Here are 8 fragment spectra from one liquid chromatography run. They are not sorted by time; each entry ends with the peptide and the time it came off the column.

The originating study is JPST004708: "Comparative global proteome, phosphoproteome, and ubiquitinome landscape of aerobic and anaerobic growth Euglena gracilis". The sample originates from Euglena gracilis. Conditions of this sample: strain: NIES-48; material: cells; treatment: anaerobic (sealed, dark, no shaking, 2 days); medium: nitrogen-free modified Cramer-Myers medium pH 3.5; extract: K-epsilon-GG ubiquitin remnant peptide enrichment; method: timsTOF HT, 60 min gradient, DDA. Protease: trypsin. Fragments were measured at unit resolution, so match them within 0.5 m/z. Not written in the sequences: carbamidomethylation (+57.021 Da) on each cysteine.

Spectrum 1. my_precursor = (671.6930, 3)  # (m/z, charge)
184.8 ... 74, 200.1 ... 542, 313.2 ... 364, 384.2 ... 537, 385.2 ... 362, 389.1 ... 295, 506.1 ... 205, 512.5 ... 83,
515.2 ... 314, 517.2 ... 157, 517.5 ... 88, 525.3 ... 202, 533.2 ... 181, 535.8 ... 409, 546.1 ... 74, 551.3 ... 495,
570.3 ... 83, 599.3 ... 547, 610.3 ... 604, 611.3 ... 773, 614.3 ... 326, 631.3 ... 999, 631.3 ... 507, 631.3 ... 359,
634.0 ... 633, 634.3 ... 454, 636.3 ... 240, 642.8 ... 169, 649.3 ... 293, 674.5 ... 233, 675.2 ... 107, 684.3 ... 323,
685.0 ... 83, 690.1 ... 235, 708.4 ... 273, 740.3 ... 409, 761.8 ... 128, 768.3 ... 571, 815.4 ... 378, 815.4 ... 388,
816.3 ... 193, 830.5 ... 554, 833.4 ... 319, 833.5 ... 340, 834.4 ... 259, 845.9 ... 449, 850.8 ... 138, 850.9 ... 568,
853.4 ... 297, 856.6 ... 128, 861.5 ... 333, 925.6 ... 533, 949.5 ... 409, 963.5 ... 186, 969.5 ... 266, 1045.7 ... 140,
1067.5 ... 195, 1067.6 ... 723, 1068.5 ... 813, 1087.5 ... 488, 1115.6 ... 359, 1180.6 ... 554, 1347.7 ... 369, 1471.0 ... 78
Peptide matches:
#1 LAKASGAYAIVISHNPDTGK (confidence 99%)
Fragment annotation:
- 313.2: b3
- 384.2: b4
- 515.2: y15³⁺
- 517.2: y5
- 525.3: y10-H2O²⁺
- 570.3: b17³⁺
- 599.3: b7
- 610.3: y18³⁺
- 631.3: y6
- 634.0: y19³⁺
- 768.3: y7
- 815.4: y16²⁺
- 833.5: b9
- 845.9: b17-H2O²⁺
- 850.9: y17²⁺
- 1045.7: b11
- 1067.6: y10
- 1180.6: y11
Eluted at 23.0 min

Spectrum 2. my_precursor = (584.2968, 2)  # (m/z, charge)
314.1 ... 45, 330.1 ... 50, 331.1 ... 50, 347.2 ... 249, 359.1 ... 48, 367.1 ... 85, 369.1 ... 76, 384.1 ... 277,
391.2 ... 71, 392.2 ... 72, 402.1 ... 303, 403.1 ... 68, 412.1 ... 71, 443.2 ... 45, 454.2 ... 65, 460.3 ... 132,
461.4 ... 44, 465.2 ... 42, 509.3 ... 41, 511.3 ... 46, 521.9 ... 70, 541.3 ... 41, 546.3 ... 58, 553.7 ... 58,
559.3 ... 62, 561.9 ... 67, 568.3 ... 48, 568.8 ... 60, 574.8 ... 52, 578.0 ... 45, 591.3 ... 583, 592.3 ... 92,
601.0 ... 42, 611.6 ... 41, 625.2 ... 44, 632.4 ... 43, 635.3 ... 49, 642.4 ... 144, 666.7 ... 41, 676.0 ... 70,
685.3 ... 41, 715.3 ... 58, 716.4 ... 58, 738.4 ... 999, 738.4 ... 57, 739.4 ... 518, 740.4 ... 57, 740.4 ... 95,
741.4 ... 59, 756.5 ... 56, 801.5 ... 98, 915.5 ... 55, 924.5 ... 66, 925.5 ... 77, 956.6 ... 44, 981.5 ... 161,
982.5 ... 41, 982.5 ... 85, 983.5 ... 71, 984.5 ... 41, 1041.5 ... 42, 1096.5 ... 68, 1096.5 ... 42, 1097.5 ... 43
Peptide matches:
#1 ADGWFMISIK (confidence 99%)
Fragment annotation:
- 330.1: y3-NH3
- 347.2: y3
- 402.1: a4
- 412.1: b4-H2O
- 443.2: y4-NH3
- 460.3: y4
- 461.4: y4 isotope
- 559.3: b5-H2O
- 591.3: y5
- 592.3: y5 isotope
- 738.4: y6
- 924.5: y7
- 981.5: y8
- 982.5: y8 isotope
- 1096.5: y9
Eluted at 48.9 min

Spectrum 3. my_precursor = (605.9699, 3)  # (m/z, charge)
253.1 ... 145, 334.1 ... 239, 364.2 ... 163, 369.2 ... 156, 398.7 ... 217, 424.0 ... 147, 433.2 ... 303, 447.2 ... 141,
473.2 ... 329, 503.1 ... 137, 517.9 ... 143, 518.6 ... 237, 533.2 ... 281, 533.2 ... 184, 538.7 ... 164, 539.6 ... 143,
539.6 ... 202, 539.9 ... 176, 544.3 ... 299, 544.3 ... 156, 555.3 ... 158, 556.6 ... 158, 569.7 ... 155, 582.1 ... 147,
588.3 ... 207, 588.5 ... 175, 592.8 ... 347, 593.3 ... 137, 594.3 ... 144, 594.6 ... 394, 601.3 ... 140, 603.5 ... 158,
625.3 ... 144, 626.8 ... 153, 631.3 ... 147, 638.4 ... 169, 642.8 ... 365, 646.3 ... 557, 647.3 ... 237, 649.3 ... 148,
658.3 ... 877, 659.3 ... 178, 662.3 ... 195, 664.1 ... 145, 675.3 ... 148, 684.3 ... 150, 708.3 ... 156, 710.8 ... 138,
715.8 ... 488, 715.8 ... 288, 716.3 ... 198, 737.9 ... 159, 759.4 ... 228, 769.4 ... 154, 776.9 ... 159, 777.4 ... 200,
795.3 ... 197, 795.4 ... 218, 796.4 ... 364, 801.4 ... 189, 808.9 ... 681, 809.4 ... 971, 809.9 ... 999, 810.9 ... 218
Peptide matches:
#1 AQWM[Oxidation]VYLIHNAPGGSR (confidence 99%)
Fragment annotation:
- 369.2: b3-NH3
- 473.2: y5
- 533.2: b4
- 544.3: y6
- 592.8: y11²⁺
- 642.8: y12²⁺
- 658.3: y7
- 659.3: y7 isotope
- 715.8: y13²⁺
- 795.3: b6 or y8
- 809.4: y14²⁺
Eluted at 35.5 min

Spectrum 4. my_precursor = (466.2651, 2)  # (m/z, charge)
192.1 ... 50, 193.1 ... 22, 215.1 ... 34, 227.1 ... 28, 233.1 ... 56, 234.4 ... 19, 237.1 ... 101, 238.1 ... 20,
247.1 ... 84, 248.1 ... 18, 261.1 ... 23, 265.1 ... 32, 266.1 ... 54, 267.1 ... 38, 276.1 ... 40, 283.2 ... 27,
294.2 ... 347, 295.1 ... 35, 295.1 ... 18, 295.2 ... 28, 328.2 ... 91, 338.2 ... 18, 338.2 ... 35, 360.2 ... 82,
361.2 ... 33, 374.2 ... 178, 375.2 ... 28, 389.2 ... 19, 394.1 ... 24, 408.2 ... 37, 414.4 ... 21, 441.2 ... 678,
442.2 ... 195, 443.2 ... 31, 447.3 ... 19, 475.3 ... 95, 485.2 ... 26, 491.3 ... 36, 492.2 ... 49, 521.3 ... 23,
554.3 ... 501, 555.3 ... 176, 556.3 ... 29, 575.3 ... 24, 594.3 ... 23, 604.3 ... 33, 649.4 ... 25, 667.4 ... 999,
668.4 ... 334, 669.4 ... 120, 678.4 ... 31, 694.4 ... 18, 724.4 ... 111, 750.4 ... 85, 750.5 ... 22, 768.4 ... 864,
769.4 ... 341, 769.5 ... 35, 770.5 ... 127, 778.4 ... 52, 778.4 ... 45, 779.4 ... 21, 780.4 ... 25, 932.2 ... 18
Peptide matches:
#1 YTLIFFK (confidence 99%)
Fragment annotation:
- 237.1: a2
- 247.1: b2-H2O
- 265.1: b2
- 276.1: y2-H2O
- 294.2: y2
- 360.2: b3-H2O
- 441.2: y3
- 442.2: y3 isotope
- 491.3: b4
- 554.3: y4
- 555.3: y4 isotope
- 649.4: y5-H2O
- 667.4: y5
- 668.4: y5 isotope
- 750.4: y6-H2O
- 768.4: y6
- 769.4: y6 isotope
Eluted at 46.2 min

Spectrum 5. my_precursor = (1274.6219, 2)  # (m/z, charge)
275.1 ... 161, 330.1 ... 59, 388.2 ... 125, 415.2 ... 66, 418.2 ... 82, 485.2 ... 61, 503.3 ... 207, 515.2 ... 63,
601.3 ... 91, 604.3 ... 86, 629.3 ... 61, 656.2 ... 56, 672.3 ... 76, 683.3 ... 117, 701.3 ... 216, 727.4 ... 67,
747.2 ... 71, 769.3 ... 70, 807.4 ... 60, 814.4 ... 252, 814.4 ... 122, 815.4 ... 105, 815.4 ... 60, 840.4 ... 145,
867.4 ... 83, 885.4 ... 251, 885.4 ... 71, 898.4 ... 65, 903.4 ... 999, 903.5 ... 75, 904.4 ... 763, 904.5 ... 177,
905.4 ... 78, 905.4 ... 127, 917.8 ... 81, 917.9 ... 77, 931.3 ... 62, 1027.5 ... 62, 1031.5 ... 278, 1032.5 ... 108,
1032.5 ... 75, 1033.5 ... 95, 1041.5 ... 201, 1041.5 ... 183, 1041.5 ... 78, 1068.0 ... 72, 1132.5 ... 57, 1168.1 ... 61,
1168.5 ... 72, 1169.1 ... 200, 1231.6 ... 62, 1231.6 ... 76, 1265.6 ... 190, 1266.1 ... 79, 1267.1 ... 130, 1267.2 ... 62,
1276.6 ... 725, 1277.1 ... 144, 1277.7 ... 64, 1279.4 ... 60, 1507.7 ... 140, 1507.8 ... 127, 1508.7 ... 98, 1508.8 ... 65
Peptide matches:
#1 VNAETGEIAGVFESIQPSDTDLGAK (confidence 99%)
Fragment annotation:
- 275.1: y3
- 388.2: y4
- 485.2: y5-H2O
- 503.3: y5
- 515.2: b5
- 604.3: y6
- 683.3: b7-H2O
- 701.3: b7
- 814.4: b8
- 867.4: b9-H2O
- 885.4: b9
- 903.4: y9
- 1031.5: y10
- 1032.5: y10 isotope
- 1041.5: b11
- 1068.0: y21²⁺
- 1132.5: y22²⁺
- 1168.1: y23²⁺
- 1231.6: y12
- 1265.6: p-H2O²⁺
- 1507.7: y14
Eluted at 48.6 min

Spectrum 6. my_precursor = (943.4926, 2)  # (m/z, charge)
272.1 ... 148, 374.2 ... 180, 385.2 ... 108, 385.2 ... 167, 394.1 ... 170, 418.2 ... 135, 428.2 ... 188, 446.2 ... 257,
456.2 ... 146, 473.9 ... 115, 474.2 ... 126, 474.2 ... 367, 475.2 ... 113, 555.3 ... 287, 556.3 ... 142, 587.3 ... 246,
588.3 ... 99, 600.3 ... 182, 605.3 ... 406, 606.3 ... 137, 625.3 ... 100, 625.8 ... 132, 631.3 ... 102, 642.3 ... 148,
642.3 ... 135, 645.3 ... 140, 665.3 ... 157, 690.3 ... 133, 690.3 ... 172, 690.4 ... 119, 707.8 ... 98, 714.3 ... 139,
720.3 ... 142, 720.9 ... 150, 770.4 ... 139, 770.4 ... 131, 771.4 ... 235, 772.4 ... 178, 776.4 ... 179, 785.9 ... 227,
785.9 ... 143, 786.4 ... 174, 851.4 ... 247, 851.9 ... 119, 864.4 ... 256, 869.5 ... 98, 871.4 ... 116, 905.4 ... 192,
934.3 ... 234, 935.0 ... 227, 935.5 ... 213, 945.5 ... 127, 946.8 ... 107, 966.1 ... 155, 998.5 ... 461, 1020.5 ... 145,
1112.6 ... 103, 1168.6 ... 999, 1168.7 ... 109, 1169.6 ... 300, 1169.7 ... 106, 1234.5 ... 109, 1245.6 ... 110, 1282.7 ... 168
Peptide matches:
#1 LAMSAMLGLEVQSHITGK (confidence 99%)
Fragment annotation:
- 385.2: b4-H2O
- 418.2: y4
- 446.2: a5
- 456.2: b5-H2O
- 474.2: b5
- 475.2: b5 isotope
- 555.3: y5
- 587.3: b6-H2O
- 588.3: b6-H2O isotope
- 605.3: b6
- 606.3: b6 isotope
- 625.3: y6-NH3
- 642.3: y6
- 690.3: a7
- 770.4: y7
- 785.9: y15²⁺
- 851.4: y8-H2O or y16²⁺
- 869.5: y8
- 998.5: y9
- 1168.6: y11
Eluted at 46.1 min

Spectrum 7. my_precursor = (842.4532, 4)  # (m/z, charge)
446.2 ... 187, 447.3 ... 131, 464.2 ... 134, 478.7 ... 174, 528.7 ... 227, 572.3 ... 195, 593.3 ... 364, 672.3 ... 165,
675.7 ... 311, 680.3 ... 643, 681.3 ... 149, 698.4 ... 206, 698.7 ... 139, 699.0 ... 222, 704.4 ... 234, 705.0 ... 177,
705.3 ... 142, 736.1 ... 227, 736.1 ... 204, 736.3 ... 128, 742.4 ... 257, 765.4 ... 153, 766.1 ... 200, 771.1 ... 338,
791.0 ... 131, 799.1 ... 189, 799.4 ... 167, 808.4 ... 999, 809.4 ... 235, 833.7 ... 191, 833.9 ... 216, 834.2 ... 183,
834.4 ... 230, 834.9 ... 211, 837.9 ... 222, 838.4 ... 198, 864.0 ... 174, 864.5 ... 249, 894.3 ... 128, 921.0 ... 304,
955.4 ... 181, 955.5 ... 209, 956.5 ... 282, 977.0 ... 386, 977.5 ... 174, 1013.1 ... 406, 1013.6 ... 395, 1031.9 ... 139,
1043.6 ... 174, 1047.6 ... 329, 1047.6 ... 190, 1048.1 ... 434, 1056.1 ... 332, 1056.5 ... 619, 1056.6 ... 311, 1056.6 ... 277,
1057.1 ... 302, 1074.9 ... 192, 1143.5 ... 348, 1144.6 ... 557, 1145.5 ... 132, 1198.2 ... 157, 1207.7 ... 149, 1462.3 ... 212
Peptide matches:
#1 VVAPPERKYSVWIGGSILASLSTFQSM[Oxidation]WIK (confidence 99%)
Fragment annotation:
- 446.2: y3
- 464.2: b5
- 528.7: y8²⁺
- 572.3: y9²⁺
- 593.3: y4 or b6
- 672.3: y11²⁺
- 675.7: b19³⁺
- 680.3: y5
- 681.3: y5 isotope
- 742.4: b21³⁺
- 771.1: b22³⁺
- 808.4: y6
- 809.4: y6 isotope
- 837.9: p-H2O⁴⁺
- 864.0: b16²⁺
- 921.0: b17²⁺
- 955.5: y7
- 977.0: b18²⁺
- 1013.1: b19²⁺
- 1056.1: b20²⁺
- 1056.5: y8
- 1143.5: y9
Eluted at 57.6 min

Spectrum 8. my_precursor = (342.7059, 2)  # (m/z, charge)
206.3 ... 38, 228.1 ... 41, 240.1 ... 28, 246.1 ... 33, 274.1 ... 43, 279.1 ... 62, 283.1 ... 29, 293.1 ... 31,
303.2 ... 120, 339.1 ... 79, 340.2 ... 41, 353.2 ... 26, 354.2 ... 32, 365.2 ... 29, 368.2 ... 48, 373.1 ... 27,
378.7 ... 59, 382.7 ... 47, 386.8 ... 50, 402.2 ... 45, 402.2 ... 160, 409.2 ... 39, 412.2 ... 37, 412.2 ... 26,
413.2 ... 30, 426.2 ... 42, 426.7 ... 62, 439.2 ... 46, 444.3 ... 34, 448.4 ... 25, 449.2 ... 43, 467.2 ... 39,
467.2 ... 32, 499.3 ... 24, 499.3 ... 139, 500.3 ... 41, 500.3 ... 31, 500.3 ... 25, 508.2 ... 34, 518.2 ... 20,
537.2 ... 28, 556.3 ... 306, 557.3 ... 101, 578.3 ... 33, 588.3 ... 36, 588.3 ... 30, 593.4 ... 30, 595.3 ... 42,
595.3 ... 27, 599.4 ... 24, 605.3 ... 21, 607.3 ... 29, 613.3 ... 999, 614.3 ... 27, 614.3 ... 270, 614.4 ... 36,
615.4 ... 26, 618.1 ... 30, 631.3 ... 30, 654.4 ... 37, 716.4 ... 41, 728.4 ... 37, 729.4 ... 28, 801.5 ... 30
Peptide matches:
#1 AGGPVGVK (confidence 99%)
Fragment annotation:
- 228.1: y2-H2O
- 246.1: y2
- 283.1: b4
- 303.2: y3
- 402.2: y4
- 439.2: b6
- 499.3: y5
- 500.3: y5 isotope
- 556.3: y6
- 557.3: y6 isotope
- 613.3: y7
- 614.3: y7 isotope
Eluted at 6.1 min